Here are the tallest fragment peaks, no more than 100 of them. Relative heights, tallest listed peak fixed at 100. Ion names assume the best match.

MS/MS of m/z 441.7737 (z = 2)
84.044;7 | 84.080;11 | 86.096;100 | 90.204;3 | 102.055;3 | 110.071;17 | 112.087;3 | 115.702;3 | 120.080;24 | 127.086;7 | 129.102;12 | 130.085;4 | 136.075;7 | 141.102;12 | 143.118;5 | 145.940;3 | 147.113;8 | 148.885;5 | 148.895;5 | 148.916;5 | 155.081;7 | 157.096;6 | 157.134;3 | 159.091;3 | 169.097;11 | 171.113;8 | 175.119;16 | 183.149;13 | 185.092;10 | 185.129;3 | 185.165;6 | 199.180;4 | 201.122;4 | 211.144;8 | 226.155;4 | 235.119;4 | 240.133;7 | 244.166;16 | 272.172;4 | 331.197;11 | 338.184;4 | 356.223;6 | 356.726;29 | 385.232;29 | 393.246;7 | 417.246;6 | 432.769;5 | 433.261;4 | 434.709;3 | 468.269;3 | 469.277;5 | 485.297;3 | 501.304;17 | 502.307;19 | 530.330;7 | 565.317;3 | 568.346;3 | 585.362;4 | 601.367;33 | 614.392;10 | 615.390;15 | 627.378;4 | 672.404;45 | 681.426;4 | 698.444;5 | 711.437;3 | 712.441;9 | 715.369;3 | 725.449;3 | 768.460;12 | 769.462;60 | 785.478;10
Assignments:
175.119 → y1 +R
417.246 → y3 +LE
530.330 → y4 +L
601.367 → y5 +A
672.404 → y6 +A
769.462 → y7 +P
385.232 → y7^2+
211.144 → b2 +LP
183.149 → a2
432.769 → precursor-H2O^2+
433.261 → precursor-NH3^2+
141.102 → PA-CO internal
157.134 → AL-CO internal
169.097 → PA internal
185.129 → AL internal
240.133 → PAA internal
84.044 → Imm-E-H2O
86.096 → Imm-L/I
102.055 → Imm-E
112.087 → Imm-R-NH3
Assignment: LPAALLER (confidence 99%)
Modified residues: none | Formula: C40H71N11O11 | Theoretical neutral mass: 881.5335 Da | Error: -0.7 ppm | Intensity explained: 49% | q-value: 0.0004 | Stretches of unproven order: L6-E7

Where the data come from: Derived from Toxoplasma gondii ME49. Conditions of this sample: strain: ME49; extract: in-gel tryptic digest. Proteolytic enzyme: trypsin. Source instrument: Orbitrap Eclipse.